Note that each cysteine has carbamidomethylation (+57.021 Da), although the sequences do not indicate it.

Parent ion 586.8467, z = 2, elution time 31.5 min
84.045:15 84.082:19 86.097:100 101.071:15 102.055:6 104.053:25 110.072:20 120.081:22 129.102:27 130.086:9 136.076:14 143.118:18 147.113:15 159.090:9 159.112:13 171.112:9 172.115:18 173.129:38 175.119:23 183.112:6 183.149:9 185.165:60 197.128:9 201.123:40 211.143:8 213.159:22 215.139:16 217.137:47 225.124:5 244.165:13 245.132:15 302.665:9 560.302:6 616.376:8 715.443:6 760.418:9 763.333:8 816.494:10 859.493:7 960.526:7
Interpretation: VITSLVANIDK (85%) or TVIVNVTDIAK (5%)
Mods: none
Molecular formula: C52H93N13O17
Calculated mass: 1171.6812 Da
Precursor error: -2.0 ppm
Share of listed intensity explained: 37%
Backbone bonds with an ion: 4 of 10
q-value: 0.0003
Peak identities (first sequence): imm K-NH3 at 84.08; imm L/I at 86.10; y(1)-H2O+ at 129.10; y(1)-NH3+ at 130.09; y(1)+ at 147.11; a(2)+ at 185.17; b(2)+ at 213.16; y(5)+ at 560.30; y(8)+ at 859.49; y(9)+ at 960.53

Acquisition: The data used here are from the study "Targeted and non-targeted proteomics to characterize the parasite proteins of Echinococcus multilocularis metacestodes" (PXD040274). organism=Echinococcus multilocularis. The sample: material: metacestode vesicle tissue; method: nanoLC C18, Q Exactive, data-dependent label-free. Proteins were proteolysed with trypsin. MS/MS fragmentation: HCD.